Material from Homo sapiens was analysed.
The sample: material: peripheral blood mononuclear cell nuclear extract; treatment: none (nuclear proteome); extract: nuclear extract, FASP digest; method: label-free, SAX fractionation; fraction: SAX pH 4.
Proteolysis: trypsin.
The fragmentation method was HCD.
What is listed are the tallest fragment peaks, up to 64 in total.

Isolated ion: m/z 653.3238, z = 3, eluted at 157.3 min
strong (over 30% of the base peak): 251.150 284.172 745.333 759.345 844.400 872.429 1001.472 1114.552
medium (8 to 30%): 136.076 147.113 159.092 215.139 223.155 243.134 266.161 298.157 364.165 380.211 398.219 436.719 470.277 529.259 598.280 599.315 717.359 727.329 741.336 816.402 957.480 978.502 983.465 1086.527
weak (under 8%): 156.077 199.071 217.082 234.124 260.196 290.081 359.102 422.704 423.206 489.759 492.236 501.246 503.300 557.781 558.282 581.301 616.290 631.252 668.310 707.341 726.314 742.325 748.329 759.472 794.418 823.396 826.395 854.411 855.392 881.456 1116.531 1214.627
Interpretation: HLFMSEVLEIC(cam)ESVHK, 99%
Mods: carbamidomethylation on C11 | Chemical formula: C86H136N22O26S2 | Monoisotopic mass: 1956.9438 Da | Error: +3.0 ppm | Explained intensity: 85% | Cleavages seen: 13 of 15 | From protein: Zinc finger and BTB domain-containing protein 11 (ZBTB11, O95625) | Residues: 294-309 | Organism: Homo sapiens | Precursor neutral mass: 1956.950 Da | Order taken from the database: H1-L2, S13-V14
Peak annotations: 147.113 = y1, 199.071 = int(SE-H2O), 215.139 = int(LE-CO), 217.082 = int(SE), 223.155 = a2, 243.134 = int(LE), 251.150 = b2, 266.161 = y2-H2O, 284.172 = y2, 290.081 = int(C(cam)E), 364.165 = b6-H2O 2+, 380.211 = b3-H2O, 398.219 = b3, 422.704 = b7 2+, 436.719 = y7 2+, 470.277 = y4, 492.236 = y8-H2O 2+, 529.259 = b4, 557.781 = y9 2+, 558.282 = y9 2+ isotope, 581.301 = y5-H2O, 598.280 = b5-H2O, 599.315 = y5, 616.290 = b5, 727.329 = b6-H2O, 741.336 = y6-H2O, 742.325 = y6-NH3, 745.333 = b6, 759.345 = y6, 816.402 = a7, 826.395 = b7-H2O, 844.400 = b7, 854.411 = y14 2+, 872.429 = y7, 957.480 = b8, 983.465 = y8-H2O, 1001.472 = y8, 1086.527 = b9, 1114.552 = y9